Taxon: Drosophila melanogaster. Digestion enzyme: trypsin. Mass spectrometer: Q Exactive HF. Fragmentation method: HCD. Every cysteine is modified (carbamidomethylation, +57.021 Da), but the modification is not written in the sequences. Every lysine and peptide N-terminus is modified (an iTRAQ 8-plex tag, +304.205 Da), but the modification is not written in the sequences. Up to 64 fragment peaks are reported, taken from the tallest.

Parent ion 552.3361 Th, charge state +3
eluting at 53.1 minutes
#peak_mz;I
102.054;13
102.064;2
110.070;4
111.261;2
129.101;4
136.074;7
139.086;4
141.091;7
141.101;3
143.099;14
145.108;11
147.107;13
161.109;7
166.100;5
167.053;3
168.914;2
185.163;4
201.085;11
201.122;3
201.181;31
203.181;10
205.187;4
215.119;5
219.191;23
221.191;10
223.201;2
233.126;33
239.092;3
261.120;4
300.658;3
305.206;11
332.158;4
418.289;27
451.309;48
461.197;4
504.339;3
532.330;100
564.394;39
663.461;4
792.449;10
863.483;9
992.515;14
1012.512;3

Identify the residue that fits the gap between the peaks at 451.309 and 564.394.
gap=113.085; residue=leucine or isoleucine (L/I); residue mass=113.084

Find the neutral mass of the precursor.
Neutral mass = 3 × (m/z − 1.00728) = 1653.986 Da.

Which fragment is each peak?
451.31 is y1, 564.39 is y2, 663.46 is y3, 418.29 is b1, 532.33 is b2, 792.45 is b4, 863.48 is b5, 992.52 is b6, 504.34 is a2, 332.16 is int PYA, 461.20 is int PYAE, 102.05 is imm E, 136.07 is imm Y, 305.21 is cleaved tag

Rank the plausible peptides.
LNPYAEVLK, probability 0.99

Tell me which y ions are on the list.
y1, y2 and y3.